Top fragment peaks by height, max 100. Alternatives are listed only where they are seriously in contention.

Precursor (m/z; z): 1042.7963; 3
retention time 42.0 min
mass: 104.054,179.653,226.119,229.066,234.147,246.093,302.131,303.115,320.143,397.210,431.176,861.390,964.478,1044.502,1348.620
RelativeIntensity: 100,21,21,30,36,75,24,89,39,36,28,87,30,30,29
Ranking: {"MNGQPQENYKNTPPTMDTDGSYFLYSK": "90%"}
Calculated mass: 3125.3747 Da
Mass error: -2.4 ppm
Bonds covered: 7 of 26
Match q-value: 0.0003
Order not shown by the fragments: M1-N2, P5-T12, P13-D19, G20-L24, S26-K27
Annotated peaks: 104.054 immonium M, 226.119 internal-QP, 229.066 b2-NH3+, 234.147 y2+, 246.093 b2+, 303.115 b3+, 397.210 y3+, 431.176 b4+, 861.390 y15++, 964.478 y8+, 1348.620 y23++

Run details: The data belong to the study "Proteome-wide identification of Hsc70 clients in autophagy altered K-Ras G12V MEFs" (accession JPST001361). The analysed material came from Mus musculus. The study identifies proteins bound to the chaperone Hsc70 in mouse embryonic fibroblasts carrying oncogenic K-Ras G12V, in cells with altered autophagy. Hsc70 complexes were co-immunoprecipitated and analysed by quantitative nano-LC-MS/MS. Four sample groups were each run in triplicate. Hsc70 co-immunoprecipitation from MEF lysates, followed by nano-LC-MS/MS on a Q Exactive. Sample conditions: strain: mouse embryonic fibroblasts, K-Ras G12V; material: cells; extract: Hsc70 co-immunoprecipitation. Protease: trypsin. Data were collected on Q Exactive.